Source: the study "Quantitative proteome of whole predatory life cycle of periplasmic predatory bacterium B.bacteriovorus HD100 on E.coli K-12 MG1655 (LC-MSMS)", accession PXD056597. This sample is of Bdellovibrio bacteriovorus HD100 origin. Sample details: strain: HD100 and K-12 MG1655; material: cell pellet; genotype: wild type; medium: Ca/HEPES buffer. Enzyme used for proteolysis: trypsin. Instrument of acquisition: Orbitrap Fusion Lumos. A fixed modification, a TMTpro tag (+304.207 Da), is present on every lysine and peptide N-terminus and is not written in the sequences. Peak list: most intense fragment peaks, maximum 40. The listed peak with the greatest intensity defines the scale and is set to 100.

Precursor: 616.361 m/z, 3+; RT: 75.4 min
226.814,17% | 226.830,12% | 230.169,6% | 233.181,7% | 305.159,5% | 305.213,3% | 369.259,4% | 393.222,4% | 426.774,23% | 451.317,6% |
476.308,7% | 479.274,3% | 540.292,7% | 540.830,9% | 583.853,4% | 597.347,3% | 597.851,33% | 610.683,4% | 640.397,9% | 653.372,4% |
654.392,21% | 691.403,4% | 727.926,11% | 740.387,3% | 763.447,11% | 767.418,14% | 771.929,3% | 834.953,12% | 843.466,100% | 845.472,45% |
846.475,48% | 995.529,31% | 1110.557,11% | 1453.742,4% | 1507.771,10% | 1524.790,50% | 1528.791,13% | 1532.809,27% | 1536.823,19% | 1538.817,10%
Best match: KDVENIFAFR (99%)
PTMs: only the fixed ones
Calculated mass: 1846.0598 Da
Explained intensity: 33%
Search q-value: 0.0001
Protein: Cell division inhibitor SULA (sulA, Q6ML18)
Location: 432-441
Taxon: Bdellovibrio bacteriovorus
Neutral mass: 1846.061 Da
What each peak is:
| m/z | ion |
|---|---|
| 305.159 | y2-NH3 |
| 305.213 | cleaved tag |
| 369.259 | b1^2+ |
| 393.222 | y3 |
| 426.774 | b2^2+ |
| 476.308 | b3^2+ |
| 540.292 | y4 |
| 540.830 | b4^2+ |
| 597.851 | b5^2+ |
| 610.683 | precursor-NH3^3+ |
| 653.372 | y5 |
| 654.392 | b6^2+ |
| 727.926 | b7^2+ |
| 763.447 | b8^2+ |
| 767.418 | y6 |
| 995.529 | y8 |
| 1110.557 | y9 |